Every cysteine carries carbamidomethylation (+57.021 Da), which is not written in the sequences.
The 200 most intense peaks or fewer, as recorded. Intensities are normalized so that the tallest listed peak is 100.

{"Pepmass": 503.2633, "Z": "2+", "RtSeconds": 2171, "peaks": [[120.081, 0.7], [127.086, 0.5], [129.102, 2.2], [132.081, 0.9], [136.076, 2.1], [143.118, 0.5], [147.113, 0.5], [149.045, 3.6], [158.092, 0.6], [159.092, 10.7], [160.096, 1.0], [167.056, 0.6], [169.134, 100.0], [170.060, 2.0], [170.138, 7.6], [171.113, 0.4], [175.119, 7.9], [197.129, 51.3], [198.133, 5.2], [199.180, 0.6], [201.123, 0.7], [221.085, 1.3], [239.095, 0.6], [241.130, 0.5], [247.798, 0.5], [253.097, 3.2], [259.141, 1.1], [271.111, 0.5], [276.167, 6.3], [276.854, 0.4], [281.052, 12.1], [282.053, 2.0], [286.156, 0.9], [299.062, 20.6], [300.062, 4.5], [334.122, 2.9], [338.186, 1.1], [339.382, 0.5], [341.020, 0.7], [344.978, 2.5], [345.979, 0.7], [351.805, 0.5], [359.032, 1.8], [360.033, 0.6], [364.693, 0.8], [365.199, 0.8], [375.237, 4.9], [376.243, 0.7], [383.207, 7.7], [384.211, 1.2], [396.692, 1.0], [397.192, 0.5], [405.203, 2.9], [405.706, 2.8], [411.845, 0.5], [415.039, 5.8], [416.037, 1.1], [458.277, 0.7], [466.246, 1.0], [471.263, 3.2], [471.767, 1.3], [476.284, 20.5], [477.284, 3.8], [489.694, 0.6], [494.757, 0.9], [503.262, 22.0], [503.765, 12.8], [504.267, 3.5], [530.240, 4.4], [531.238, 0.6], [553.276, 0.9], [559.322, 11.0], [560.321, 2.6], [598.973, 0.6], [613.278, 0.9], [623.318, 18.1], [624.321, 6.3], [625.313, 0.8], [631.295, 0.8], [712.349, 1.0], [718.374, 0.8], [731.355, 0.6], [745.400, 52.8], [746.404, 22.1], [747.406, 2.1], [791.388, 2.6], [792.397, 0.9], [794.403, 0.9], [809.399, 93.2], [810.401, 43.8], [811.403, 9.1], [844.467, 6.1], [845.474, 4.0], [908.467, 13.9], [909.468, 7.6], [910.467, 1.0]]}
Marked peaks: 175.119 is y1; 276.167 is y2; 375.237 is y3; 476.284 is y4; 623.318 is y5; 809.399 is y6; 405.203 is y6++; 908.467 is y7; 197.129 is b2; 383.207 is b3; 530.240 is b4; 631.295 is b5; 158.092 is y1-NH3; 259.141 is y2-NH3; 458.277 is y4-H2O; 559.322 is y5-CH4SO; 745.400 is y6-CH4SO; 791.388 is y6-H2O; 396.692 is y6-NH3++; 844.467 is y7-CH4SO; 365.199 is b3-H2O; 466.246 is b4-CH4SO; 613.278 is b5-H2O; 712.349 is b6-H2O; 169.134 is a2; 471.263 is p-CH4SO++; 503.262 is p++; 201.123 is int(TV); 286.156 is int(VW); 334.122 is int(WM[+15.9949]); 159.092 is Imm-W; 160.096 is Imm-W isotope; 170.138 is a2 isotope; 198.133 is b2 isotope; 376.243 is y3 isotope; 384.211 is b3 isotope; 397.192 is y6-NH3++ isotope; 405.706 is y6++ isotope; 471.767 is p-CH4SO++ isotope; 477.284 is y4 isotope; 503.765 is p++ isotope; 504.267 is p++ 2nd isotope; 531.238 is b4 isotope; 560.321 is y5-CH4SO isotope; 624.321 is y5 isotope; 746.404 is y6-CH4SO isotope; 747.406 is y6-CH4SO 2nd isotope; 792.397 is y6-H2O isotope; 810.401 is y6 isotope; 811.403 is y6 2nd isotope; 845.474 is y7-CH4SO isotope; 909.468 is y7 isotope; 910.467 is y7 2nd isotope
What it could be:
- PVWM[+15.9949]TVTR, probability 99%
Modifications: oxidation on M4; Chemical formula: C45H72N12O12S; Theoretical neutral mass: 1004.5113 Da; Precursor mass error: +0.7 ppm; Explained intensity: 88%; Bond coverage: 7 of 7; From protein: DNA repair protein complementing XP-C cells (XPC, Q01831); Measured neutral mass: 1004.512 Da; Residues the ladder does not order: none

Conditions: The sample analysed here came from Homo sapiens. Acquired with HCD fragmentation.